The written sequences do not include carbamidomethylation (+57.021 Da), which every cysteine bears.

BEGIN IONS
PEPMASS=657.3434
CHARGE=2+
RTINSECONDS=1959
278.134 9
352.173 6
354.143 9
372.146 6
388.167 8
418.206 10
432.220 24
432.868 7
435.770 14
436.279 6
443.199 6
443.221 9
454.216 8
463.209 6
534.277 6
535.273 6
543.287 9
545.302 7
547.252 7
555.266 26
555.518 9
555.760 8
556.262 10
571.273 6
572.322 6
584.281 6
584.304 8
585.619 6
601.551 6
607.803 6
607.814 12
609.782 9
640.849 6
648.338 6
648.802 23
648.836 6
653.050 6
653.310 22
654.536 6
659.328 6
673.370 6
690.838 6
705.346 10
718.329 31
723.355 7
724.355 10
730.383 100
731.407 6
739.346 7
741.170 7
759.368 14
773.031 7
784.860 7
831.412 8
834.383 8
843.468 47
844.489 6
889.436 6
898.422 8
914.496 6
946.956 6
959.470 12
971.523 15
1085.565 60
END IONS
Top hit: VEGGGALGQIDAAR
Assignment confidence: confident
Competing matches: none
Formula: C54H92N18O20 | Intensity explained: 41%
Ions assigned:
432.220 → y4+
534.277 → y12-H2O++
543.287 → y12++
545.302 → y5+
584.304 → b7+
607.814 → y13++
648.338 → parent-H2O++
648.836 → parent-NH3++
673.370 → y6+
730.383 → y7+
843.468 → y8+
914.496 → y9+
971.523 → y10+
1085.565 → y12+

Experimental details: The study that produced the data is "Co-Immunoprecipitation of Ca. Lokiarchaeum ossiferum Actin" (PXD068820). The sample analysed here came from Candidatus Lokiarchaeum ossiferum. Experimental condition: material: formaldehyde-crosslinked cell lysate; treatment: anti-Lokiactin antibody pull-down; extract: immunoprecipitation, on-bead digest. The sample was digested using trypsin. Instrument for these spectra: timsTOF HT.